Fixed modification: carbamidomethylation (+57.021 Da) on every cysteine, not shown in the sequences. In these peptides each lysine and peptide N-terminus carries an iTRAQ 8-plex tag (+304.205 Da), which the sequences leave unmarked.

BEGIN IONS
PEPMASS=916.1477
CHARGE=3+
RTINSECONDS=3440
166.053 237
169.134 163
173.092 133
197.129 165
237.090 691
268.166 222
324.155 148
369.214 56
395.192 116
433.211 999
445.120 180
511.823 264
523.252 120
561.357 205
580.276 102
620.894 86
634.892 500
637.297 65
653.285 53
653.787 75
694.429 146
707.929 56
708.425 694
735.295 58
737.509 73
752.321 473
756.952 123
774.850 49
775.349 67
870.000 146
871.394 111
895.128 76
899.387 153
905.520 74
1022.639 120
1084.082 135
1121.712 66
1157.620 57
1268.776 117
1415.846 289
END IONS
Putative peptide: KAVDVFFPPEAQNDFPVAM[+15.9949], 99%
Mass error: -3.1 ppm
Bond coverage: 12 of 18
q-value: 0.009
Protein: Clathrin heavy chain 1 (Cltc, P11442)
Position in protein: 246-264
Precursor neutral mass: 2745.421 Da
Termini: one end was not made by the enzyme
What each peak is: 166.053 (y1 +M[+15.9949]); 237.090 (y2 +A); 433.211 (y4 +PV); 580.276 (y5 +F); 737.509 (b1 +K); 1022.639 (b4 +AVD); 511.823 (b4++); 1121.712 (b5 +V); 561.357 (b5++); 1268.776 (b6 +F); 634.892 (b6++); 1415.846 (b7 +F); 708.425 (b7++); 756.952 (b8++ +P); 870.000 (b10++ +PE); 905.520 (b11++ +A); 1084.082 (b14++ +QND); 1157.620 (b15++ +F); 173.092 (y2-CH4SO); 369.214 (y4-CH4SO); 169.134 (internal PV-CO); 197.129 (internal PV); 268.166 (internal PVA); 324.155 (internal PPE); 395.192 (internal PPEA); 523.252 (internal PPEAQ); 637.297 (internal PPEAQN)

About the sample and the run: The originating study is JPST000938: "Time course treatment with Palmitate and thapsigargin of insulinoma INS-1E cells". This one is from Rattus rattus. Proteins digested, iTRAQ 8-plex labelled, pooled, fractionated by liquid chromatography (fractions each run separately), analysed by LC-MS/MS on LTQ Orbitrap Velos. The sample: material: INS-1E insulinoma cells; strain: INS-1E. enzyme=trypsin. Instrument: LTQ Orbitrap Velos (fragmentation by HCD).